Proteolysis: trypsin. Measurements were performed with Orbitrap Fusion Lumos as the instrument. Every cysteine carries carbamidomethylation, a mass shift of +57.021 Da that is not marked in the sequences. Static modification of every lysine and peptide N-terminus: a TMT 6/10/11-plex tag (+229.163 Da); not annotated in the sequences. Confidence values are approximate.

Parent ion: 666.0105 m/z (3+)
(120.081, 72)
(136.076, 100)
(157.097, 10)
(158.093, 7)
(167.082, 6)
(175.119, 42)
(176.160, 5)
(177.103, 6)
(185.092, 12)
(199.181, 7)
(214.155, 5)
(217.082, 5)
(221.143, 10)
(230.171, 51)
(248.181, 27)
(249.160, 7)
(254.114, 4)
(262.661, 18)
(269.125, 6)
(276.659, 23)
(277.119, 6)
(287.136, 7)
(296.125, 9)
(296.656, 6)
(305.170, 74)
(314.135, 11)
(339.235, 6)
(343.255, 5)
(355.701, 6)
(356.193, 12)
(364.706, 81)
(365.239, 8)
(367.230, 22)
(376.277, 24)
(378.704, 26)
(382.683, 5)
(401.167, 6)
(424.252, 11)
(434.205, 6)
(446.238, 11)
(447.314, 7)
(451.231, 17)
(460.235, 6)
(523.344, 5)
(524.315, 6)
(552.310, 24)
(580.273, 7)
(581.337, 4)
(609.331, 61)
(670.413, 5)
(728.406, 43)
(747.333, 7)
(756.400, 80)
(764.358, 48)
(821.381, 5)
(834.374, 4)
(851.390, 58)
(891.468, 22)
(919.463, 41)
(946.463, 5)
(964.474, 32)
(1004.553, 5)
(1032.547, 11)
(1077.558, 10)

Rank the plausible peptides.
HGQGFYLISPSEFER (prob. 99%)

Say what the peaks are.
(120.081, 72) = Imm-F
(136.076, 100) = Imm-Y
(157.097, 10) = int(SP-CO)
(158.093, 7) = y_1-NH3+
(167.082, 6) = int(SP-H2O)
(175.119, 42) = y_1+
(176.160, 5) = none
(177.103, 6) = none
(185.092, 12) = int(SP)
(199.181, 7) = none
(214.155, 5) = none
(217.082, 5) = int(SE)
(221.143, 10) = none
(230.171, 51) = tag ion
(248.181, 27) = none
(249.160, 7) = none
(254.114, 4) = none
(262.661, 18) = none
(269.125, 6) = none
(276.659, 23) = b_3++
(277.119, 6) = int(EF)
(287.136, 7) = y_2-NH3+
(296.125, 9) = int(PSE-H2O)
(296.656, 6) = b_4-NH3++
(305.170, 74) = b_4++
(314.135, 11) = int(PSE)
(339.235, 6) = a_1+
(343.255, 5) = none
(355.701, 6) = none
(356.193, 12) = none
(364.706, 81) = none
(365.239, 8) = none
(367.230, 22) = b_1+
(376.277, 24) = none
(378.704, 26) = b_5++
(382.683, 5) = y_6++
(401.167, 6) = int(SPSE)
(424.252, 11) = b_2+
(434.205, 6) = y_3-NH3+
(446.238, 11) = none
(447.314, 7) = none
(451.231, 17) = y_3+
(460.235, 6) = b_6++
(523.344, 5) = none
(524.315, 6) = a_3+
(552.310, 24) = b_3+
(580.273, 7) = y_4+
(581.337, 4) = a_4+
(609.331, 61) = b_4+
(670.413, 5) = none
(728.406, 43) = a_5+
(747.333, 7) = y_6-NH3+
(756.400, 80) = b_5+
(764.358, 48) = y_6+
(821.381, 5) = none
(834.374, 4) = none
(851.390, 58) = y_7+
(891.468, 22) = a_6+
(919.463, 41) = b_6+
(946.463, 5) = y_8-H2O+
(964.474, 32) = y_8+
(1004.553, 5) = a_7+
(1032.547, 11) = b_7+
(1077.558, 10) = y_9+

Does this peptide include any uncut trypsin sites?
Zero missed sites.

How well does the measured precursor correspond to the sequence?
The theoretical m/z is 666.0090, which gives an error of +2.2 ppm.

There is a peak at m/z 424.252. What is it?
The identity of the m/z 424.252 peak is b_2+: the first 2 residues (HG), charge 1+.